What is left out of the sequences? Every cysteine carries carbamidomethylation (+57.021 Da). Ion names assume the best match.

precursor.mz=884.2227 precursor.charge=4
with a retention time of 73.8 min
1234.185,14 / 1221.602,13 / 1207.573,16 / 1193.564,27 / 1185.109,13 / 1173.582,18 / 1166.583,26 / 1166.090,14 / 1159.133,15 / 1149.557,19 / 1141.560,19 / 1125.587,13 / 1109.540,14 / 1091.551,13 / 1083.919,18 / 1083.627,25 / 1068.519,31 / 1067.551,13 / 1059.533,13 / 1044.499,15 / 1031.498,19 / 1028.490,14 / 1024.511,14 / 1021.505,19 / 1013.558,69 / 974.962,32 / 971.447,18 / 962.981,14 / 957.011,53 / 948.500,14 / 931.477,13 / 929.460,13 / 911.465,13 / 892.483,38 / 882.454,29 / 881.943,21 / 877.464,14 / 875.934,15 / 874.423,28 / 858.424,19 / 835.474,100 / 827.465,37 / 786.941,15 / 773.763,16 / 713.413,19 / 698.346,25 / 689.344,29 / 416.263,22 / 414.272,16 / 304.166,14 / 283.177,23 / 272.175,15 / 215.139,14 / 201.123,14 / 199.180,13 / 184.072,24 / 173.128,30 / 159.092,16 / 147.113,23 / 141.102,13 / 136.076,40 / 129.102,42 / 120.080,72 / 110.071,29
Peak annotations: 416.263 y4 | 713.413 y13(2+) | 786.941 y14(2+) +F | 835.474 y15(2+) +P | 892.483 y16(2+) +N | 957.011 y17(2+) +E | 1013.558 y18(2+) +I | 1234.185 y22(2+) | 1166.583 b11 | 698.346 b13(2+) +QT | 948.500 y17-17(2+) | 689.344 b13-18(2+) | 110.071 imm(H) | 120.080 imm(F) | 136.076 imm(Y)
Putative peptide: LGDPAEYAHLVQTIIENPFLNGEVIRLDGAIR
Conf.: probable
Molecular formula: C159H253N43O48 | Calculated mass: 3532.8678 Da | Error: -1.7 ppm | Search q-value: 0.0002 | Source protein: 3-hydroxyacyl-CoA dehydrogenase type-2 (Hsd17b10, O08756) | Observed mass: 3532.862 Da | Residues the ladder does not order: L1-L10, Q12-T13, L20-D28, G29-R32

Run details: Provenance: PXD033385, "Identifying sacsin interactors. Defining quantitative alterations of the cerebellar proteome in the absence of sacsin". Organisms in this study: Homo sapiens and Mus musculus. Conditions of this sample: strain: C57BL/6; material: cerebellum; genotype: wild type; extract: whole tissue lysate (8 M urea); method: Orbitrap Exploris 480. Proteolysis was carried out with trypsin. Fragmentation = HCD.